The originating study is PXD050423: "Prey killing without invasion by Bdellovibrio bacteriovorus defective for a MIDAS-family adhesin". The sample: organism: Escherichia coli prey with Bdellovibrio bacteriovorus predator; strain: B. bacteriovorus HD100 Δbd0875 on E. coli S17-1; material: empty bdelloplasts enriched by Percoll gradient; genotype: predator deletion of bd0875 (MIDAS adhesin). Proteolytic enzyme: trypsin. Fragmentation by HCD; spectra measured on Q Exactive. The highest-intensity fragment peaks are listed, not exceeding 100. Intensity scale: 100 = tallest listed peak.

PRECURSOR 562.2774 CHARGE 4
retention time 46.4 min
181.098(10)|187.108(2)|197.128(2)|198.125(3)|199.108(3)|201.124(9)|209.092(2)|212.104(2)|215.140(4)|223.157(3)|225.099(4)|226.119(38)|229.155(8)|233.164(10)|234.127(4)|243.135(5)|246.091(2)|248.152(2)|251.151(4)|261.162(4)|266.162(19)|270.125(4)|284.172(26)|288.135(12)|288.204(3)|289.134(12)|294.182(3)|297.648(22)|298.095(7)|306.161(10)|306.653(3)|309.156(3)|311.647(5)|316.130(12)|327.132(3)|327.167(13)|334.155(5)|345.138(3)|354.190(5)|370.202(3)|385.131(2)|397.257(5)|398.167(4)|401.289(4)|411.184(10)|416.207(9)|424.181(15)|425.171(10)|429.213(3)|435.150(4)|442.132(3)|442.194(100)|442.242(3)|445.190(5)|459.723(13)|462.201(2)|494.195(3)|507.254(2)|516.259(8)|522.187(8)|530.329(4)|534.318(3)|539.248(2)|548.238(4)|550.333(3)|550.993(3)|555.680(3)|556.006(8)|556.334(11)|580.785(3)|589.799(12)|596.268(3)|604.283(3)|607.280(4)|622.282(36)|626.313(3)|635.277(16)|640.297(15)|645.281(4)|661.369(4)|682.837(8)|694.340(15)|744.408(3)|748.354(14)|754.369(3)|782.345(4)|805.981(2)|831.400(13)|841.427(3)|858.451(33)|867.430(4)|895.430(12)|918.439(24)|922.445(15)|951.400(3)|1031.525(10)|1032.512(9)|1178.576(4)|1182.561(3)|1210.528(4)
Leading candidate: PQTDPTLEWFLSHC(+57.02)HIHK
Estimated confidence: 0.99
Modified residues: carbamidomethylation on C14
Chemical formula: C102H148N28O28S
Theoretical neutral mass: 2245.0739 Da
Error: +3.0 ppm
Backbone bonds with an ion: 14 of 17
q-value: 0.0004
Precursor neutral mass: 2245.080 Da
Order not shown by the fragments: P1-Q2, L7-E8, H17-K18
Annotation:
  284.172 y(2)
  397.257 y(3)
  534.318 y(4)
  694.340 y(5)
  831.400 y(6)
  416.207 y(6) 2+
  918.439 y(7)
  459.723 y(7) 2+
  1031.525 y(8)
  516.259 y(8) 2+
  1178.576 y(9)
  589.799 y(9) 2+
  682.837 y(10) 2+
  226.119 b(2)
  327.167 b(3)
  442.194 b(4)
  539.248 b(5)
  640.297 b(6)
  266.162 y(2)-H2O
  507.254 y(8)-H2O 2+
  580.785 y(9)-H2O 2+
  209.092 b(2)-NH3
  309.156 b(3)-H2O
  424.181 b(4)-H2O
  425.171 b(4)-NH3
  622.282 b(6)-H2O
  198.125 a(2)
  181.098 PT-H2O internal
  197.128 TL-H2O internal
  199.108 PT internal
  201.124 LS internal
  215.140 TL internal
  223.157 HI-CO internal
  225.099 SH internal
  233.164 FL-CO internal
  243.135 LE internal
  251.151 HI internal
  261.162 FL internal
  288.135 EW-CO internal
  298.095 HC(+57.02) internal
  306.161 WF-CO internal
  316.130 EW internal
  327.132 QTD-H2O internal
  334.155 WF internal
  345.138 QTD internal
  385.131 SHC(+57.02) internal
  411.184 C(+57.02)HI internal
  429.213 LEW internal
  522.187 SHC(+57.02)H internal
  548.238 HC(+57.02)HI internal